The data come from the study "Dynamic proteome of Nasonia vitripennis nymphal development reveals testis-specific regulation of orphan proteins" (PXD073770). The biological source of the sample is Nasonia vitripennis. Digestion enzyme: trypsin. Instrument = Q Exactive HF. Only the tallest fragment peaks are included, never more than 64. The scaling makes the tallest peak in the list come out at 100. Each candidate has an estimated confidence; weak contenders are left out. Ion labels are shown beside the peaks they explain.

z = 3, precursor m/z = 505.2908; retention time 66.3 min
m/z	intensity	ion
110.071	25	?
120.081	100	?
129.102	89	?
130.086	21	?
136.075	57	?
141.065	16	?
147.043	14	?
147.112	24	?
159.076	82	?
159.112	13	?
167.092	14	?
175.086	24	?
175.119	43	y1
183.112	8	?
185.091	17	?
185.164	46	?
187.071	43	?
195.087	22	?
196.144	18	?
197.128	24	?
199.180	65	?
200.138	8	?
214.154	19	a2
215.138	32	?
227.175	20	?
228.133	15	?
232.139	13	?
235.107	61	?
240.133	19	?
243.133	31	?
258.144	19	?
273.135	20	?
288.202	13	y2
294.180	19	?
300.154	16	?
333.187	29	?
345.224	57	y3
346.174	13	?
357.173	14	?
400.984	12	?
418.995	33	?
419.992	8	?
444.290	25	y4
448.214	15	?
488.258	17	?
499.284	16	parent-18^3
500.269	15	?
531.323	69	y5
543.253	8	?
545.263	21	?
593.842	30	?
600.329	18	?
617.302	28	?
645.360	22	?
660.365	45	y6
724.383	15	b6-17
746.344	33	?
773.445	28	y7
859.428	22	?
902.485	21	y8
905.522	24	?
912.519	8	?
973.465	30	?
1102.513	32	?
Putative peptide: QLLEKELESVGIR
Estimated probability: 0.99
Theoretical neutral mass: 1512.8512 Da
Precursor mass error: -0.4 ppm
Cleavages seen: 8 of 12
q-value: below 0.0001
Source protein: Developmentally-regulated GTP-binding protein 2 (100118319, A0A7M7G457)
Taxon: Nasonia vitripennis
Observed mass: 1512.851 Da
Order not fixed by the main ion series: Q1-K5
Likely also present: DALIENLEEGHFK/3 at m/z 505.59, with 147.112 y1 | 187.071 b2 | 294.180 y2 | 300.154 b3 | 488.258 y4 | 617.302 y5 | 746.344 y6 | 859.428 y7 | 973.465 y8 | 1102.513 y9